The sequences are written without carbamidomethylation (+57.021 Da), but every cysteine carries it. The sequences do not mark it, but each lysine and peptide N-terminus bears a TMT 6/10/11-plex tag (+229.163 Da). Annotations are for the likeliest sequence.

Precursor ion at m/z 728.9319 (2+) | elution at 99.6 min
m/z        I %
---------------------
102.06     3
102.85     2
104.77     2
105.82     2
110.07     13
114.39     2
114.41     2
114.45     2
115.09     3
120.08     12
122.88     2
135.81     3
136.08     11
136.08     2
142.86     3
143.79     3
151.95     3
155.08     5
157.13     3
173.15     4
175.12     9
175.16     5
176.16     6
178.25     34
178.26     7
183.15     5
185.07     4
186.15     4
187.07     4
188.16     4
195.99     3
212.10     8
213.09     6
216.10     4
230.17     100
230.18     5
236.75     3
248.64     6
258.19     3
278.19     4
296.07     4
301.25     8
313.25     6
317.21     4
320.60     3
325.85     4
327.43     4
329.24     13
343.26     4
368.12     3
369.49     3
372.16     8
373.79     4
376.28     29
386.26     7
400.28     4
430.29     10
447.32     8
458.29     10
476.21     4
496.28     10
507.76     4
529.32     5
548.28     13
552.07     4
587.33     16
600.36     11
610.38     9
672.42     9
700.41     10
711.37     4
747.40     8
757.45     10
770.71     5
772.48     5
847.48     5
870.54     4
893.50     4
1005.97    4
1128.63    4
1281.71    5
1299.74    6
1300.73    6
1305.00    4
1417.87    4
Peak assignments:
- y1, 376.28
- y2, 447.32
- y3, 610.38
- y4, 757.45
- y5, 870.54
- y7, 1128.63
- b1, 329.24
- b2, 458.29
- b3, 587.33
- b4, 700.41
- b5, 847.48
- a1, 301.25
- a2, 430.29
- a4, 672.42
- immonium E, 102.06
- immonium F, 120.08
- immonium Y, 136.08
- tag ion, 230.17
Hits: {"VEELFYAK": "confident"}
Molecular formula: C64[13C]8H111N11[15N]2O18
Error: +7.8 ppm
Intensity explained: 44%
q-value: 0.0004
Source protein: Phage protein (Dhaf_1414, B8FNU5)
Position in protein: 25-32
Taxon: Desulfitobacterium hafniense
Measured neutral mass: 1455.849 Da

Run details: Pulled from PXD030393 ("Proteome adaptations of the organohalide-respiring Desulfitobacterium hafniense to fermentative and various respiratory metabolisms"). Sample organism: Desulfitobacterium hafniense DCB-2. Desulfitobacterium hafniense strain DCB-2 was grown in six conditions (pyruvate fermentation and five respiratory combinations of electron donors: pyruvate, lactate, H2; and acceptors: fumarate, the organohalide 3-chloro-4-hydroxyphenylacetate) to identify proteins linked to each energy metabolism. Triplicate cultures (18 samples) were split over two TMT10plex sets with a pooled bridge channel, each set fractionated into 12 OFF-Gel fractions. Sample details: strain: DCB-2; material: cells; extract: OFF-Gel peptide fraction; fraction: 02. Digestion was done with trypsin. Run on Orbitrap Fusion Lumos, fragmented with HCD.